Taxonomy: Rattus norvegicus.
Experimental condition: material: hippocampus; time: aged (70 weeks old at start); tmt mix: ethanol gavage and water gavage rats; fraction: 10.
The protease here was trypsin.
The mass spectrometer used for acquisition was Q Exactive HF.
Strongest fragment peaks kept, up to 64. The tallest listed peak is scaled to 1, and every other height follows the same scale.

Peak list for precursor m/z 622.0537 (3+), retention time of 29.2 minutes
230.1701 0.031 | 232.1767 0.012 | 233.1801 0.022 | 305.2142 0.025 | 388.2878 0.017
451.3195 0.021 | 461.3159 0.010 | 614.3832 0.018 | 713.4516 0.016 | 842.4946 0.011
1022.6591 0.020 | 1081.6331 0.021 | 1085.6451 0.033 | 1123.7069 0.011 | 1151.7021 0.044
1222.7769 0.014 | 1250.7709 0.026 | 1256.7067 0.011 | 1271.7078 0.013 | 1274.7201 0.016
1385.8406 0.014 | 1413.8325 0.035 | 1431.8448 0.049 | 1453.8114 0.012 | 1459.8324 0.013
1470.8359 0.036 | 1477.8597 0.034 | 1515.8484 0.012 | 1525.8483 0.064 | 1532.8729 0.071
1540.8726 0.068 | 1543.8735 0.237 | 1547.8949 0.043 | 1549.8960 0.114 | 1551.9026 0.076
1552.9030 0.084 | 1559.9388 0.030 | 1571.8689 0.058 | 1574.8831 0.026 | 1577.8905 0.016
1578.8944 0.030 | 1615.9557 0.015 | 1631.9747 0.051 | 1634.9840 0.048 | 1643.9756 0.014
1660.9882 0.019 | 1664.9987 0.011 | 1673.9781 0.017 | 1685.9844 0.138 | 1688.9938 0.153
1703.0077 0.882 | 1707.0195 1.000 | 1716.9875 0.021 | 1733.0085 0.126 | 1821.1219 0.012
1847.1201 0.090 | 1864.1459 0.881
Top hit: [TMTpro]-RK[TMTpro]EEVYK[TMTpro]
How sure: good
Also possible: none
Modifications: a TMTpro tag on the N-terminus, a TMTpro tag on K2 and a TMTpro tag on K7 | Molecular formula: C66[13C]21H145N15[15N]6O22 | Mass error: -0.4 ppm | Bonds covered: 5 of 6 | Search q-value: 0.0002 | Species: Rattus norvegicus
Identified fragments: 1864.1459 [parent]; 1151.7021 [b4]; 1413.8325 [b6]; 1250.7709 [b5]; 305.2142 [whole tag]; 451.3195 [y1]; 1022.6591 [b3]; 614.3832 [y2]; 713.4516 [y3]; 1222.7769 [a5]; 1385.8406 [y6-18]; 1123.7069 [a4]; 842.4946 [y4]; 461.3159 [b1]